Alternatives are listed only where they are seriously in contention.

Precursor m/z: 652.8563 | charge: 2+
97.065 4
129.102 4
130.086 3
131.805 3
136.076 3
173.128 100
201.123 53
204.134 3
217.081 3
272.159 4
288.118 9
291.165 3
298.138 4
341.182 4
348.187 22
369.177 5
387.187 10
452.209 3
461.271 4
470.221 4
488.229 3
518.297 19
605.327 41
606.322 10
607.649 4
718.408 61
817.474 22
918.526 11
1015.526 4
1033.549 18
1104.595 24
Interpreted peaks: 129.102 [y1-H2O] | 130.086 [y1-NH3] | 173.128 [a2] | 201.123 [b2] | 204.134 [y2] | 217.081 [internal DT] | 272.159 [b3] | 288.118 [internal ADT] | 291.165 [y3] | 348.187 [y4] | 369.177 [b4-H2O] | 387.187 [b4] | 461.271 [y5] | 470.221 [b5-H2O] | 488.229 [b5] | 518.297 [y6] | 605.327 [y7] | 718.408 [y8] | 817.474 [y9] | 918.526 [y10] | 1033.549 [y11] | 1104.595 [y12]
Peptide matches: {"SLADTVISGLGSGK": "very high, 99%"}
Mods: none | Molecular formula: C55H97N15O21 | Theoretical neutral mass: 1303.6983 Da | Precursor error: -0.2 ppm | Explained intensity: 91% | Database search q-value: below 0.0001 | Source protein: Uncharacterized protein (CHLRE_11g467725v5, A8JEF5) | Neutral mass: 1303.698 Da | Residues whose order the peaks leave open: S1-L2, G13-K14

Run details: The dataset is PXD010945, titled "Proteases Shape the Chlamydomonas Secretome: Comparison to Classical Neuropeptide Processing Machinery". Derived from Chlamydomonas reinhardtii. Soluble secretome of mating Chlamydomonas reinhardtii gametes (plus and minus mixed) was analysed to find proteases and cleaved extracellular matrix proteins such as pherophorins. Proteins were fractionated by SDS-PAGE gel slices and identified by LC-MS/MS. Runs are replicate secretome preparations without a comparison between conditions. Conditions of this sample: material: soluble secretome of mating gametes; extract: SDS-PAGE gel slice, tryptic digest. The proteins had been digested by trypsin. Measured on Orbitrap Fusion.